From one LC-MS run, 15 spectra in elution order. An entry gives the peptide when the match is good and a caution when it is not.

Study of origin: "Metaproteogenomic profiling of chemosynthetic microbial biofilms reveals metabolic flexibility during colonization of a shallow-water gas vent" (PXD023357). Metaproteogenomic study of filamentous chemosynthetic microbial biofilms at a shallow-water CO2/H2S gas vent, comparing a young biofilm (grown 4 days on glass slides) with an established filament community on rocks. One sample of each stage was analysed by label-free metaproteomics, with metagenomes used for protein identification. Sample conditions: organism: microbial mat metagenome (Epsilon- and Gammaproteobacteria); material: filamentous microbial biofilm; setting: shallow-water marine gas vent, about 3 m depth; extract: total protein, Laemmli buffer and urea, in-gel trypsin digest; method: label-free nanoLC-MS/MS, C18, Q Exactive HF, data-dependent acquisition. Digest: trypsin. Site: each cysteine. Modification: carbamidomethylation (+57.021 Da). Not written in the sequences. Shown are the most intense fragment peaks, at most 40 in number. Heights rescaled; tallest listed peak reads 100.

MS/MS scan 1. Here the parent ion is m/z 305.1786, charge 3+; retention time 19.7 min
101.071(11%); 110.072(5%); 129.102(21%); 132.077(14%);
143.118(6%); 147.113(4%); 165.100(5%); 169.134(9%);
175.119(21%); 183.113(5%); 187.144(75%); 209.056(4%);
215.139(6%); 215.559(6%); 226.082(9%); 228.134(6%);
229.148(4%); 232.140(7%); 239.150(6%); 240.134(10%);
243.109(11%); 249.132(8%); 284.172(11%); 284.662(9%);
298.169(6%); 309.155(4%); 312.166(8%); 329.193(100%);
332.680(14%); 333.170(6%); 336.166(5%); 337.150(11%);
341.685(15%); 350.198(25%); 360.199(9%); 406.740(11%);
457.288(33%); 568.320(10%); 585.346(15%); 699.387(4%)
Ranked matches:
#1 TLNQKPGR [0.99]
Order not fixed by the main ion series: N3-Q4
Assignments:
101.071(11%) [imm Q]; 110.072(5%) [?]; 129.102(21%) [?]; 132.077(14%) [?];
143.118(6%) [?]; 147.113(4%) [?]; 165.100(5%) [y3++]; 169.134(9%) [?];
175.119(21%) [y1]; 183.113(5%) [?]; 187.144(75%) [a2]; 209.056(4%) [?];
215.139(6%) [b2]; 215.559(6%) [?]; 226.082(9%) [?]; 228.134(6%) [int LN];
229.148(4%) [y4++]; 232.140(7%) [y2]; 239.150(6%) [?]; 240.134(10%) [?];
243.109(11%) [int NQ]; 249.132(8%) [?]; 284.172(11%) [?]; 284.662(9%) [?];
298.169(6%) [?]; 309.155(4%) [?]; 312.166(8%) [y3-NH3]; 329.193(100%) [y3];
332.680(14%) [?]; 333.170(6%) [?]; 336.166(5%) [?]; 337.150(11%) [?];
341.685(15%) [y6-NH3++]; 350.198(25%) [y6++]; 360.199(9%) [?]; 406.740(11%) [y7++];
457.288(33%) [y4]; 568.320(10%) [?]; 585.346(15%) [?]; 699.387(4%) [y6]

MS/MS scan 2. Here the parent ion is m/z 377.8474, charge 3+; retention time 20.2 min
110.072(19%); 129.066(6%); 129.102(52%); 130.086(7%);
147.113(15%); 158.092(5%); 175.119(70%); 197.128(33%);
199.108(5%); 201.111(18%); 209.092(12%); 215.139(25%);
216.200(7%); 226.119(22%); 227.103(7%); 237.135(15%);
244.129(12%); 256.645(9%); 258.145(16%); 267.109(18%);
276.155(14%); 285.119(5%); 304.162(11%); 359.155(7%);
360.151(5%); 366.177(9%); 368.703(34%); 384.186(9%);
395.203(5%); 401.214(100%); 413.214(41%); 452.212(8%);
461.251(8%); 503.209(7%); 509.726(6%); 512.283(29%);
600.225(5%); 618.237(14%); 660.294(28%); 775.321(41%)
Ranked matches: no reliable match

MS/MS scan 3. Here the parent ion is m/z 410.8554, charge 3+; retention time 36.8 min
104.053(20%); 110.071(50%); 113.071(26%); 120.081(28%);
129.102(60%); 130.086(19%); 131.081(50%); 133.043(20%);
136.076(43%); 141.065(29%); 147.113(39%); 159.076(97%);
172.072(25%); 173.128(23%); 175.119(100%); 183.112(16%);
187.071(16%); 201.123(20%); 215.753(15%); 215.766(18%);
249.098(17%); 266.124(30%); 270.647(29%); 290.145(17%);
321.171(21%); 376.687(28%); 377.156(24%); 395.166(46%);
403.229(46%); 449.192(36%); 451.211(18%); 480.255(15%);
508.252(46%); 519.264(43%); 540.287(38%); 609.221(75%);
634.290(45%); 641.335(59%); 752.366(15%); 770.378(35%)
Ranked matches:
#1 HQEILCCNR via the M+1 peak [0.99]
Order not fixed by the main ion series: H1-Q2, C7-N8
Assignments:
104.053(20%) [?]; 110.071(50%) [imm H]; 113.071(26%) [?]; 120.081(28%) [?];
129.102(60%) [?]; 130.086(19%) [?]; 131.081(50%) [?]; 133.043(20%) [imm C(cam)];
136.076(43%) [?]; 141.065(29%) [?]; 147.113(39%) [?]; 159.076(97%) [?];
172.072(25%) [?]; 173.128(23%) [?]; 175.119(100%) [y1]; 183.112(16%) [?];
187.071(16%) [?]; 201.123(20%) [?]; 215.753(15%) [?]; 215.766(18%) [?];
249.098(17%) [b2-NH3]; 266.124(30%) [b2]; 270.647(29%) [?]; 290.145(17%) [?];
321.171(21%) [?]; 376.687(28%) [?]; 377.156(24%) [b3-H2O]; 395.166(46%) [b3];
403.229(46%) [?]; 449.192(36%) [y3]; 451.211(18%) [?]; 480.255(15%) [a4];
508.252(46%) [b4]; 519.264(43%) [?]; 540.287(38%) [?]; 609.221(75%) [y4];
634.290(45%) [?]; 641.335(59%) [?]; 752.366(15%) [?]; 770.378(35%) [?]

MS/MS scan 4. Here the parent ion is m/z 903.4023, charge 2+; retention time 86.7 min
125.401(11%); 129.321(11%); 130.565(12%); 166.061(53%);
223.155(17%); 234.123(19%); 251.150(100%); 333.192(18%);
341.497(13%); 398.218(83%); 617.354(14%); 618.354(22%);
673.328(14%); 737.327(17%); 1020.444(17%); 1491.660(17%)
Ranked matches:
#1 IHFVECPAN(deam)GAM(ox)EWK [0.65]
#2 something else [0.35]
Assignments:
125.401(11%) [?]; 129.321(11%) [?]; 130.565(12%) [?]; 166.061(53%) [?];
223.155(17%) [a2]; 234.123(19%) [?]; 251.150(100%) [b2]; 333.192(18%) [y2];
341.497(13%) [?]; 398.218(83%) [b3]; 617.354(14%) [?]; 618.354(22%) [?];
673.328(14%) [y6-CH4SO]; 737.327(17%) [y6]; 1020.444(17%) [y9]; 1491.660(17%) [y13-CH4SO]

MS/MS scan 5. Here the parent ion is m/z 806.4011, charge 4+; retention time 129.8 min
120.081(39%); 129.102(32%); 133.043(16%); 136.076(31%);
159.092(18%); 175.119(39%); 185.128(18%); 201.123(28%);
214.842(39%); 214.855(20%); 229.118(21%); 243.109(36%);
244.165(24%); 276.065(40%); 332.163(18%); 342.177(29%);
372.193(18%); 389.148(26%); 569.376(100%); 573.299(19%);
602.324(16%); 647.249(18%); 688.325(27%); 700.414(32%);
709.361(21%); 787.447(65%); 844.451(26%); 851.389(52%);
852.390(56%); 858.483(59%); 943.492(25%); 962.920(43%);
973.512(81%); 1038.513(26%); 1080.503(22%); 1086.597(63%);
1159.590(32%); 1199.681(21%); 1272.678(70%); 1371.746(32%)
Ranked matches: no confident match

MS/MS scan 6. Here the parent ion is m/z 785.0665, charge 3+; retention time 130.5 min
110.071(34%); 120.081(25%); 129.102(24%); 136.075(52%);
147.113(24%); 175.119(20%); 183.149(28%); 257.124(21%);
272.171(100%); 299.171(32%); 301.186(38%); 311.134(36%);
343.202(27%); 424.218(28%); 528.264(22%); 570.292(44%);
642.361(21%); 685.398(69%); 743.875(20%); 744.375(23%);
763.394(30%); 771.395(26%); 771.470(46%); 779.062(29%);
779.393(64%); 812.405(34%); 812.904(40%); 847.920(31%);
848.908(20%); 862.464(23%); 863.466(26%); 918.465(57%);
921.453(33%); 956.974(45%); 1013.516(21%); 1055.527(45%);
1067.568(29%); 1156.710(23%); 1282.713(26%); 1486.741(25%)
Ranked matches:
#1 QGAALAFAHGFNIHFEQIT(fo)PR [0.85]
#2 something else [0.15]
Order not fixed by the main ion series: Q1-A3, G10-I13, Q17-T19
Assignments:
110.071(34%) [imm H]; 120.081(25%) [imm F]; 129.102(24%) [?]; 136.075(52%) [?];
147.113(24%) [?]; 175.119(20%) [y1]; 183.149(28%) [?]; 257.124(21%) [b3];
272.171(100%) [y2]; 299.171(32%) [?]; 301.186(38%) [?]; 311.134(36%) [b4-NH3];
343.202(27%) [?]; 424.218(28%) [b5-NH3]; 528.264(22%) [y8++]; 570.292(44%) [?];
642.361(21%) [y5]; 685.398(69%) [?]; 743.875(20%) [y12++]; 744.375(23%) [y12++ 13C];
763.394(30%) [?]; 771.395(26%) [y6]; 771.470(46%) [?]; 779.062(29%) [p-H2O+++];
779.393(64%) [p-NH3+++]; 812.405(34%) [y13++]; 812.904(40%) [y13++ 13C]; 847.920(31%) [y14++];
848.908(20%) [?]; 862.464(23%) [?]; 863.466(26%) [?]; 918.465(57%) [y7];
921.453(33%) [y15++]; 956.974(45%) [y16++]; 1013.516(21%) [y17++]; 1055.527(45%) [y8];
1067.568(29%) [?]; 1156.710(23%) [?]; 1282.713(26%) [?]; 1486.741(25%) [y12]

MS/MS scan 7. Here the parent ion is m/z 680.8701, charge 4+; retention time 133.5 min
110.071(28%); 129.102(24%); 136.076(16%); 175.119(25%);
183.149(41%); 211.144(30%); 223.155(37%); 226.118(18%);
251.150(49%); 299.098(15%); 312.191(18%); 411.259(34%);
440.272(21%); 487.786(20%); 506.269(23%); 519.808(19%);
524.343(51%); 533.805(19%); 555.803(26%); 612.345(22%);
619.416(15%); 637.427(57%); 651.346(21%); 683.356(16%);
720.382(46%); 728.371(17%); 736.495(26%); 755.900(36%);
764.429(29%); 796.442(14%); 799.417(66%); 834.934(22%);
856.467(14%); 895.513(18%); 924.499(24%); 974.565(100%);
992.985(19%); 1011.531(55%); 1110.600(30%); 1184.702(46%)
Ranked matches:
#1 TPLVILVN(deam)GGSASASEIVSGALQDHKR [0.90]
Order not fixed by the main ion series: T1-L3, N8-S11, S15-E16, G20-A21, Q23-D24, H25-K26
Assignments:
110.071(28%) [imm H]; 129.102(24%) [?]; 136.076(16%) [?]; 175.119(25%) [y1];
183.149(41%) [int PL-CO]; 211.144(30%) [int PL]; 223.155(37%) [?]; 226.118(18%) [?];
251.150(49%) [?]; 299.098(15%) [?]; 312.191(18%) [b3]; 411.259(34%) [b4];
440.272(21%) [y3]; 487.786(20%) [?]; 506.269(23%) [y9++]; 519.808(19%) [?];
524.343(51%) [b5]; 533.805(19%) [?]; 555.803(26%) [y10++]; 612.345(22%) [y11++];
619.416(15%) [b6-H2O]; 637.427(57%) [b6]; 651.346(21%) [?]; 683.356(16%) [y5];
720.382(46%) [y13++]; 728.371(17%) [?]; 736.495(26%) [b7]; 755.900(36%) [y14++];
764.429(29%) [?]; 796.442(14%) [y6]; 799.417(66%) [y15++]; 834.934(22%) [y16++];
856.467(14%) [?]; 895.513(18%) [?]; 924.499(24%) [y8]; 974.565(100%) [?];
992.985(19%) [y20++]; 1011.531(55%) [y9]; 1110.600(30%) [y10]; 1184.702(46%) [?]

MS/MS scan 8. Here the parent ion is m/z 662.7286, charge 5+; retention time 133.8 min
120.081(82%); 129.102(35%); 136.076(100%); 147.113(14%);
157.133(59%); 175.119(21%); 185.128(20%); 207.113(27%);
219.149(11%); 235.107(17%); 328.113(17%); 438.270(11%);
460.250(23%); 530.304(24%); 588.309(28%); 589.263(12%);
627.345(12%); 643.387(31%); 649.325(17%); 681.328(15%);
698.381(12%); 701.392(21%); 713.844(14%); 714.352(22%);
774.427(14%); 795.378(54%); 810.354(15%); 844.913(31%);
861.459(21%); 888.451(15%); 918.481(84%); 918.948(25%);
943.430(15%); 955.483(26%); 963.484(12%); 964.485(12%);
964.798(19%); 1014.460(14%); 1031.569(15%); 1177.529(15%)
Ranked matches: not identified

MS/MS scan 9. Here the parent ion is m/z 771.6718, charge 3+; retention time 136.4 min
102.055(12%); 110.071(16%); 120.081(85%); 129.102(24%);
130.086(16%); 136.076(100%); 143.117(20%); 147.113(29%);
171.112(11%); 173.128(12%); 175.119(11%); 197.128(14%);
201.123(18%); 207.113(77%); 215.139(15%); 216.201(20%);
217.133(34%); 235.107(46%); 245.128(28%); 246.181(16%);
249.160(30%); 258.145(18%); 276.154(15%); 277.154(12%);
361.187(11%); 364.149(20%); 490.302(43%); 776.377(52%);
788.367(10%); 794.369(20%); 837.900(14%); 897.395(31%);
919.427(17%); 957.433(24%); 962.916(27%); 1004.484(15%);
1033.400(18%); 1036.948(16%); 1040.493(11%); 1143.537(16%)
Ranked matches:
#1 SGPFMGSEFAFEDLGSQEVEK + a sodium ion in place of a proton (+21.982 Da) (site open) [0.40]
#2 something else [0.60]
Assignments:
102.055(12%) [imm E]; 110.071(16%) [?]; 120.081(85%) [imm F]; 129.102(24%) [y1-H2O];
130.086(16%) [y1-NH3]; 136.076(100%) [?]; 143.117(20%) [?]; 147.113(29%) [y1];
171.112(11%) [?]; 173.128(12%) [?]; 175.119(11%) [?]; 197.128(14%) [?];
201.123(18%) [?]; 207.113(77%) [?]; 215.139(15%) [?]; 216.201(20%) [?];
217.133(34%) [?]; 235.107(46%) [?]; 245.128(28%) [?]; 246.181(16%) [?];
249.160(30%) [?]; 258.145(18%) [y2-H2O]; 276.154(15%) [y2]; 277.154(12%) [?];
361.187(11%) [?]; 364.149(20%) [?]; 490.302(43%) [?]; 776.377(52%) [y7];
788.367(10%) [?]; 794.369(20%) [?]; 837.900(14%) [?]; 897.395(31%) [y16++];
919.427(17%) [?]; 957.433(24%) [?]; 962.916(27%) [y17++]; 1004.484(15%) [y9];
1033.400(18%) [b10]; 1036.948(16%) [?]; 1040.493(11%) [?]; 1143.537(16%) [?]

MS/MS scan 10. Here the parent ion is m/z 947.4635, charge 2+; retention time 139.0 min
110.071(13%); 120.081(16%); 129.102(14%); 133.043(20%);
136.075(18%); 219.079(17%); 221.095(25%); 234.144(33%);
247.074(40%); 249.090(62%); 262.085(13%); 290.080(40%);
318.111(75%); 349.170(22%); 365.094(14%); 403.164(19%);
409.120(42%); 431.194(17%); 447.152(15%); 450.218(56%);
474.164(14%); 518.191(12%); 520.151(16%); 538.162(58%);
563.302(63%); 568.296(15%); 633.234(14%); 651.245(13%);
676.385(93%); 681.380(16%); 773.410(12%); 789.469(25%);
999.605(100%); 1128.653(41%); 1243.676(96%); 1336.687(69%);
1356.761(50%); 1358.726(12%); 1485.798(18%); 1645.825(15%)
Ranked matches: none found

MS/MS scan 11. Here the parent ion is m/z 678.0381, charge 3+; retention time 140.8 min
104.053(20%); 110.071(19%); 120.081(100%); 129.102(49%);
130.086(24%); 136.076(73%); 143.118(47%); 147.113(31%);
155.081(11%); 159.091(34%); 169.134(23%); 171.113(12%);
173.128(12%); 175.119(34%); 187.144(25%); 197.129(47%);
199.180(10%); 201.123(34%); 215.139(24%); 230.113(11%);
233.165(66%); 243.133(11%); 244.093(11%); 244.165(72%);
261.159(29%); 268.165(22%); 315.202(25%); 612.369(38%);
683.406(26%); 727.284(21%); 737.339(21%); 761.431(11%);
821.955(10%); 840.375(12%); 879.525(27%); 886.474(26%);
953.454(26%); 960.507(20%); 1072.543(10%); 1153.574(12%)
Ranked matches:
#1 IFEEADLILSPVAPTVAPK with a sodium ion in place of a proton (+21.982 Da) (unlocalised) [0.90]
Assignments:
104.053(20%) [?]; 110.071(19%) [?]; 120.081(100%) [imm F]; 129.102(49%) [y1-H2O];
130.086(24%) [y1-NH3]; 136.076(73%) [?]; 143.118(47%) [int VA-CO]; 147.113(31%) [y1];
155.081(11%) [?]; 159.091(34%) [?]; 169.134(23%) [int PV-CO]; 171.113(12%) [int VA];
173.128(12%) [int LS-CO]; 175.119(34%) [?]; 187.144(25%) [?]; 197.129(47%) [int PV];
199.180(10%) [?]; 201.123(34%) [int LS]; 215.139(24%) [?]; 230.113(11%) [?];
233.165(66%) [a2]; 243.133(11%) [?]; 244.093(11%) [?]; 244.165(72%) [y2];
261.159(29%) [b2]; 268.165(22%) [int PVA]; 315.202(25%) [y3]; 612.369(38%) [y6];
683.406(26%) [y7]; 727.284(21%) [b6]; 737.339(21%) [?]; 761.431(11%) [?];
821.955(10%) [y16++]; 840.375(12%) [b7]; 879.525(27%) [y9]; 886.474(26%) [y17++];
953.454(26%) [b8]; 960.507(20%) [?]; 1072.543(10%) [?]; 1153.574(12%) [b10]

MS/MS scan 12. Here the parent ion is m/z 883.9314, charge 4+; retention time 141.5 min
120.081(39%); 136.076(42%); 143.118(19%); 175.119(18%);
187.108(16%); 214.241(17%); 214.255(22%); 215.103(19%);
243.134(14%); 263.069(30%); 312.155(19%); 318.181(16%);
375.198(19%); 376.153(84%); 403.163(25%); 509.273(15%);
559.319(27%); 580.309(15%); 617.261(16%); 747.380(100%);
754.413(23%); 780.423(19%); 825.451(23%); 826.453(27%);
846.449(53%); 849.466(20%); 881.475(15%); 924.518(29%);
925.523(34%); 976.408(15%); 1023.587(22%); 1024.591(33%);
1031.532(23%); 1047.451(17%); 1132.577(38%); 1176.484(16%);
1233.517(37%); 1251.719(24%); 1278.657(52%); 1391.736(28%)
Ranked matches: unassigned

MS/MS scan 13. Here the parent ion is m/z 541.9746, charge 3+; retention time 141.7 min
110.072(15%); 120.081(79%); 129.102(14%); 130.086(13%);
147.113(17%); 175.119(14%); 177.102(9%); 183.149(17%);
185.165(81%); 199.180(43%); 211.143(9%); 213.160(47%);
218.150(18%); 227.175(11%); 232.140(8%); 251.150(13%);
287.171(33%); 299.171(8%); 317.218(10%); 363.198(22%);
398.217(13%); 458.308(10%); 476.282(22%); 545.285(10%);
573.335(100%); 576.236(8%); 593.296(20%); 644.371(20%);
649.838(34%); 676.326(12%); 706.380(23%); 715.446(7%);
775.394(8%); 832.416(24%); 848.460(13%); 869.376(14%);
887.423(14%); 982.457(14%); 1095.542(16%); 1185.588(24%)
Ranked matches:
#1 VLIIGGAIANFTDVAK + a sodium ion in place of a proton (+21.982 Da) (site open) [0.40]
#2 something else [0.60]
Assignments:
110.072(15%) [?]; 120.081(79%) [imm F]; 129.102(14%) [y1-H2O]; 130.086(13%) [y1-NH3];
147.113(17%) [y1]; 175.119(14%) [?]; 177.102(9%) [?]; 183.149(17%) [?];
185.165(81%) [a2]; 199.180(43%) [int LI-CO]; 211.143(9%) [?]; 213.160(47%) [b2];
218.150(18%) [y2]; 227.175(11%) [int LI]; 232.140(8%) [?]; 251.150(13%) [?];
287.171(33%) [?]; 299.171(8%) [int IAN]; 317.218(10%) [y3]; 363.198(22%) [?];
398.217(13%) [?]; 458.308(10%) [?]; 476.282(22%) [?]; 545.285(10%) [?];
573.335(100%) [?]; 576.236(8%) [?]; 593.296(20%) [y12++]; 644.371(20%) [?];
649.838(34%) [y13++]; 676.326(12%) [?]; 706.380(23%) [y14++]; 715.446(7%) [?];
775.394(8%) [?]; 832.416(24%) [?]; 848.460(13%) [?]; 869.376(14%) [?];
887.423(14%) [y8]; 982.457(14%) [?]; 1095.542(16%) [?]; 1185.588(24%) [y12]

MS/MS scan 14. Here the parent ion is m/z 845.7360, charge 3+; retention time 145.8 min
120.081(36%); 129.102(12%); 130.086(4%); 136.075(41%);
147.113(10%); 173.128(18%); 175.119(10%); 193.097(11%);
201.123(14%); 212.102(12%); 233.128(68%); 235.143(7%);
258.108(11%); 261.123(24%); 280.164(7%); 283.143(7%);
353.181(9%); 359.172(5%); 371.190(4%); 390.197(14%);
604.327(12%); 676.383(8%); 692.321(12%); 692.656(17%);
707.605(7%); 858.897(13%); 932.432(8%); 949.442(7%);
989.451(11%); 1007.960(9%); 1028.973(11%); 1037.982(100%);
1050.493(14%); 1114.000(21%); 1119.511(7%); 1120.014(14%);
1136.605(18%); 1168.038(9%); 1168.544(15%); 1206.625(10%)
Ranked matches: no confident match

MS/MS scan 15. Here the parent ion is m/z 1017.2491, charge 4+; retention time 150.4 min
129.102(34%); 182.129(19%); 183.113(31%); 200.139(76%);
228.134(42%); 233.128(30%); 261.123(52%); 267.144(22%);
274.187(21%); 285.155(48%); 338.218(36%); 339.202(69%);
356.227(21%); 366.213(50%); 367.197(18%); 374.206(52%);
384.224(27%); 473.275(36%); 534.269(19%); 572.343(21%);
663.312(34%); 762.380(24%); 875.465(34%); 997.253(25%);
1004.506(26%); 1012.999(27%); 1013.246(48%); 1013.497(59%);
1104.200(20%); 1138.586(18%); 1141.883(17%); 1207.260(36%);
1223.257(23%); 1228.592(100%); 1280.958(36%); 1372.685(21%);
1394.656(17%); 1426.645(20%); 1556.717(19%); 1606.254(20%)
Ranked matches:
#1 QVGVPYIVIFLN(deam)KEDQLDDEDKEEMLELVEMEVR [0.60]
#2 QVGVPYIVIFLNKEDQ(deam)LDDEDKEEMLELVEMEVR [0.15]
#3 QVGVPYIVIFLNKEDQLDDEDKEEMLELVEMEVR via the M+1 peak [0.10]
Assignments (first sequence):
129.102(34%) [?]; 182.129(19%) [?]; 183.113(31%) [?]; 200.139(76%) [a2];
228.134(42%) [b2]; 233.128(30%) [?]; 261.123(52%) [?]; 267.144(22%) [b3-H2O];
274.187(21%) [y2]; 285.155(48%) [b3]; 338.218(36%) [?]; 339.202(69%) [?];
356.227(21%) [a4]; 366.213(50%) [b4-H2O]; 367.197(18%) [b4-NH3]; 374.206(52%) [int PYI];
384.224(27%) [b4]; 473.275(36%) [int VPYI]; 534.269(19%) [y4]; 572.343(21%) [?];
663.312(34%) [y5]; 762.380(24%) [y6]; 875.465(34%) [y7]; 997.253(25%) [?];
1004.506(26%) [y8]; 1012.999(27%) [p-NH3++++]; 1013.246(48%) [p-NH3++++ 13C]; 1013.497(59%) [p-NH3++++ 13C2];
1104.200(20%) [?]; 1138.586(18%) [?]; 1141.883(17%) [?]; 1207.260(36%) [?];
1223.257(23%) [?]; 1228.592(100%) [?]; 1280.958(36%) [?]; 1372.685(21%) [?];
1394.656(17%) [?]; 1426.645(20%) [?]; 1556.717(19%) [?]; 1606.254(20%) [?]